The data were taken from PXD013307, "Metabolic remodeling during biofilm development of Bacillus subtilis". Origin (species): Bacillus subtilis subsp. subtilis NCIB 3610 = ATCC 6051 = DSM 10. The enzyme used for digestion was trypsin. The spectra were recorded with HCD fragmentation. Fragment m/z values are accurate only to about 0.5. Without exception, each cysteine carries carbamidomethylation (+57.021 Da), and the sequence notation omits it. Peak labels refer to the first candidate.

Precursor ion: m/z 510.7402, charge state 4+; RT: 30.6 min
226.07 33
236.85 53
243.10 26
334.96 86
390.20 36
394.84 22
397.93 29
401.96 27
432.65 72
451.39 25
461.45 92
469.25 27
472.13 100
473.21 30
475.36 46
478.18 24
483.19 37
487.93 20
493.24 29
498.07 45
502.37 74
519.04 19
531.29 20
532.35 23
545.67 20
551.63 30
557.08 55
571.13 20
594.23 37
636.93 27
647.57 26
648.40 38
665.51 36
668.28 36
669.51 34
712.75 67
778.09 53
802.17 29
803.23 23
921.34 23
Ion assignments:
472.13 y3+
334.96 y2+
712.75 y11++
557.08 y13+++
236.85 y3++
778.09 y12++
475.36 y11+++
668.28 y5+
473.21 y3+ iso1
469.25 b4-NH3+ or y11-H2O+++
243.10 b2+
394.84 y9+++
571.13 y4+
519.04 y12+++
Peptide candidates:
1. NQENMEIRLDEPVHCR - 0.99
Formula: C82H134N28O29S2
Calculated mass: 2038.9313 Da
Mass error: +0.2 ppm
Explained intensity: 41%
Taxon: Bacillus subtilis
Precursor neutral mass: 2038.932 Da
Order taken from the database: N1-Q2, E6-I7, R8-E11, C15-R16